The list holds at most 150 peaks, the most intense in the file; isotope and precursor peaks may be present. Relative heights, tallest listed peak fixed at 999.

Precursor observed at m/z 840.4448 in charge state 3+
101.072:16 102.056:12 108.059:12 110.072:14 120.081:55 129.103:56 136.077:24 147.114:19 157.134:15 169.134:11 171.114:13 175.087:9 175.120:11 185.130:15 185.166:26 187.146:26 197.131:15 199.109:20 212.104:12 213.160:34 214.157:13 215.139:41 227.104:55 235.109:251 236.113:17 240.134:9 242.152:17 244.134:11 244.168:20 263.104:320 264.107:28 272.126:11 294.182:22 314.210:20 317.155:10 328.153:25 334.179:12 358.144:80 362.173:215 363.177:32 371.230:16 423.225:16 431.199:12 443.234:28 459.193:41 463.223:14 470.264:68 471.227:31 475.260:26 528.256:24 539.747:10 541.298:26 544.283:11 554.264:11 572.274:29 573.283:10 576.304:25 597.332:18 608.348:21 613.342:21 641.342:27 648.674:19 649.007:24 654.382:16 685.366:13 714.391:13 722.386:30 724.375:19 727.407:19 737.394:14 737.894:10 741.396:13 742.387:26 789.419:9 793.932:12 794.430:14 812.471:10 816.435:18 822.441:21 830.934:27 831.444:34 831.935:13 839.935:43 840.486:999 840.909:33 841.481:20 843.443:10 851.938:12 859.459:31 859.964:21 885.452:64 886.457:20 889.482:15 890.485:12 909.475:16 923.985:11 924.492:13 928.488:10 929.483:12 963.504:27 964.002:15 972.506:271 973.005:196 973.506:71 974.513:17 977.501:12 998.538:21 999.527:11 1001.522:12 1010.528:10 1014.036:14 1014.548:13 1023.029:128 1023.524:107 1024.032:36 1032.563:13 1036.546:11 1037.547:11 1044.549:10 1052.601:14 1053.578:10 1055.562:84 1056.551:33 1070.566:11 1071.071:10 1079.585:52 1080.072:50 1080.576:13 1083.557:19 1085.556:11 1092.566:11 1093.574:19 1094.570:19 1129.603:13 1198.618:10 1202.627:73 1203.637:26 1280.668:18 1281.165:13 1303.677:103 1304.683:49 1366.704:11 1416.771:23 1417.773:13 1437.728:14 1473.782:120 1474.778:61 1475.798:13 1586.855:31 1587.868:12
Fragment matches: [(147.114, "y1+"), (294.182, "y2+"), (423.225, "y3+"), (608.348, "y5+"), (722.386, "y6+"), (885.452, "y7+"), (443.234, "y7++"), (998.538, "y8+"), (1055.562, "y9+"), (1202.627, "y10+"), (1303.677, "y11+"), (1416.771, "y12+"), (1473.782, "y13+"), (737.394, "y13++"), (1586.855, "y14+"), (793.932, "y14++"), (859.459, "y15++"), (923.985, "y16++"), (972.506, "y17++"), (1023.029, "y18++"), (1079.585, "y19++"), (263.104, "b2+"), (362.173, "b3+"), (475.260, "b4+"), (576.304, "b5+"), (129.103, "y1-H2O+"), (1037.547, "y9-H2O+"), (963.504, "y17-H2O++"), (1014.036, "y18-H2O++"), (1070.566, "y19-H2O++"), (1198.618, "b11-H2O+"), (235.109, "a2+"), (334.179, "a3+"), (171.114, "IG internal"), (185.166, "VI-CO internal"), (187.146, "IT-CO internal"), (197.131, "IT-H2O internal"), (199.109, "TP internal"), (213.160, "VI internal"), (215.139, "IT internal"), (227.104, "PE internal"), (314.210, "VIT internal"), (328.153, "TPE internal"), (358.144, "PEM internal"), (431.199, "EMIG internal"), (459.193, "TPEM internal"), (471.227, "PEMI internal"), (528.256, "PEMIG internal"), (102.056, "immonium E"), (120.081, "immonium F"), (136.077, "immonium Y"), (236.113, "a2+ isotope"), (264.107, "b2+ isotope"), (363.177, "b3+ isotope"), (737.894, "y13++ isotope"), (794.430, "y14++ isotope"), (859.964, "y15++ isotope"), (886.457, "y7+ isotope"), (924.492, "y16++ isotope"), (964.002, "y17-H2O++ isotope"), (973.005, "y17++ isotope"), (973.506, "y17++ 2nd isotope"), (1023.524, "y18++ isotope"), (1024.032, "y18++ 2nd isotope"), (1071.071, "y19-H2O++ isotope"), (1203.637, "y10+ isotope"), (1304.683, "y11+ isotope"), (1417.773, "y12+ isotope"), (1474.778, "y13+ isotope"), (1587.868, "y14+ isotope")]
Best match: DFVITPEMIGLTFGIYNGKEFK
Est. probability: 99%
Monoisotopic mass: 2518.2818 Da
Mass error: +12.2 ppm
Explained intensity: 60%
From protein: Small ribosomal subunit protein uS19 (rps19, Q6LX07)
Location: 98-119
Taxon: Methanococcus maripaludis
Measured neutral mass: 2518.313 Da
Residues whose order the peaks leave open: D1-F2, G18-K19

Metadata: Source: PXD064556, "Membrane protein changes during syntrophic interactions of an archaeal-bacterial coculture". Species in the dataset: Nitratidesulfovibrio vulgaris str. Hildenborough and Methanococcus maripaludis S2. Proteins were proteolysed with trypsin. Instrument: Orbitrap Exploris 480 (fragmentation by HCD).